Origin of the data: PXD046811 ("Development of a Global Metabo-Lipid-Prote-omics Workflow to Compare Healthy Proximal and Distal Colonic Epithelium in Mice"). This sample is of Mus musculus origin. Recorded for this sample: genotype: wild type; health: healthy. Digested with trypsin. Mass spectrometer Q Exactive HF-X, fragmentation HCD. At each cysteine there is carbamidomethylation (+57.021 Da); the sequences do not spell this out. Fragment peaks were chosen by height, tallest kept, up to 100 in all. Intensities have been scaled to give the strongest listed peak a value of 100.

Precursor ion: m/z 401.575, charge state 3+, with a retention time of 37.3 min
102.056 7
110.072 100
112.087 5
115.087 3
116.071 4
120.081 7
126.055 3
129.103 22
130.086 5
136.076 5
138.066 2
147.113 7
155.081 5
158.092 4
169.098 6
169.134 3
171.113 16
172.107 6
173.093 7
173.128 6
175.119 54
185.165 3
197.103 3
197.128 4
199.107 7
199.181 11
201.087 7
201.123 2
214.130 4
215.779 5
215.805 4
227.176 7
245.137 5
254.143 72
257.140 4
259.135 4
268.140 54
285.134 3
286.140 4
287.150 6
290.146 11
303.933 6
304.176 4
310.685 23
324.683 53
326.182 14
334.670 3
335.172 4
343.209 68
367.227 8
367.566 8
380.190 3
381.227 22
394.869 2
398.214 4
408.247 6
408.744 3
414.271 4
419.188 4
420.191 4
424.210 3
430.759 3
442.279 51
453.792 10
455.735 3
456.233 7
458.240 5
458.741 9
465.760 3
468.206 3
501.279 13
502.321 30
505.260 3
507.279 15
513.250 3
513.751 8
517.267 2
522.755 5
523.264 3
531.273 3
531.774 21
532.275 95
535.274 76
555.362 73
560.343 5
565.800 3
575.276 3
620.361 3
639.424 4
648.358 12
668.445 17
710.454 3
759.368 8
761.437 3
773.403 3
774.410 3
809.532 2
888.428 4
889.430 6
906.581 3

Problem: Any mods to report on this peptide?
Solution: Modifications to report: none.

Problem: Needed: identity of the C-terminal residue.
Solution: Arginine (R).

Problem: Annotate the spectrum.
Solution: y_1 175.119; y_3 343.209; y_3++ 172.107; y_4 442.279; y_5 555.362; y_6 668.445; b_2 214.130; b_4 398.214; b_5 535.274; b_5++ 268.140; b_6 648.358; b_6++ 324.683; b_7 761.437; b_7++ 381.227; b_8++ 430.759; y_1-NH3 158.092; y_3-NH3 326.182; b_2-NH3 197.103; b_5-H2O 517.267; b_5-H2O++ 259.135; a_5 507.279; a_6 620.361; PA internal 169.098; VP-CO internal 169.134; VP internal 197.128; LL-CO internal 199.181; LL internal 227.176; immonium H 110.072; immonium R-NH3 112.087

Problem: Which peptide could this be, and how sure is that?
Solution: GRPSHLLVPAR - 0.99
Likely interfering peptide: TPPPVAPKPAVK/3 at m/z 401.25, with y_1 147.113; b_2 199.107; y_4 414.271; y_6 639.424; y_7 710.454; y_9 906.581